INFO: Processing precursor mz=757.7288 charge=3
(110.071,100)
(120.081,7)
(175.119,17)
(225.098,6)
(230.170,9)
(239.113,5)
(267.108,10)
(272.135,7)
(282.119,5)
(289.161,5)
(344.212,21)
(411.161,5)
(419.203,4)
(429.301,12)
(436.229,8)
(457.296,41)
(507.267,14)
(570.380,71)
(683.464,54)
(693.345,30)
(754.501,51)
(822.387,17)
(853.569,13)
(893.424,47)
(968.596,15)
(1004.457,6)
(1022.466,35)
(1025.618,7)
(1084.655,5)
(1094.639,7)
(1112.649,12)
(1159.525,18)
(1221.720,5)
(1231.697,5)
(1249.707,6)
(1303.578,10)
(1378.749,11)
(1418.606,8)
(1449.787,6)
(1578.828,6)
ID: [TMT6plex]-NILIAVDGSHEAEWAFNR
Estimated confidence: firm, 99%
PTMs: a TMT 6/10/11-plex tag on the N-terminus | Formula: C99[13C]4H156N27[15N]O30 | Theoretical neutral mass: 2270.1647 Da | Precursor error: -0.0 ppm | Share of listed intensity explained: 100% | Cleavages seen: 17 of 17 | From protein: Putative universal stress protein SAV1710 (SAV1710, Q99TF3) | Protein's organism: Staphylococcus aureus | Precursor neutral mass: 2270.165 Da | Stretches of unproven order: none
Identified fragments: immonium H at 110.071, immonium F at 120.081, y1+ at 175.119, internal SH at 225.098, intact tag at 230.170, internal HE-CO at 239.113, internal HE at 267.108, y2-NH3+ at 272.135, internal GSH at 282.119, y2+ at 289.161, b1+ at 344.212, internal GSHE at 411.161, y3-NH3+ at 419.203, a2+ at 429.301, y3+ at 436.229, b2+ at 457.296, y4+ at 507.267, b3+ at 570.380, b4+ at 683.464, y5+ at 693.345, b5+ at 754.501, y6+ at 822.387, b6+ at 853.569, y7+ at 893.424, b7+ at 968.596, y8-H2O+ at 1004.457, y8+ at 1022.466, b8+ at 1025.618, a9+ at 1084.655, b9-H2O+ at 1094.639, b9+ at 1112.649, y9+ at 1159.525, a10+ at 1221.720, b10-H2O+ at 1231.697, b10+ at 1249.707, y11+ at 1303.578, b11+ at 1378.749, y12+ at 1418.606, b12+ at 1449.787, b13+ at 1578.828

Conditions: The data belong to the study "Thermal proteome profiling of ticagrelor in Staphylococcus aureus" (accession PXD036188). Sample source (organism): Staphylococcus aureus. Conditions of this sample: tmt mix: ticagrelor doses and temperatures (2D thermal proteome profiling). Proteolysis: trypsin. Data were collected on Q Exactive.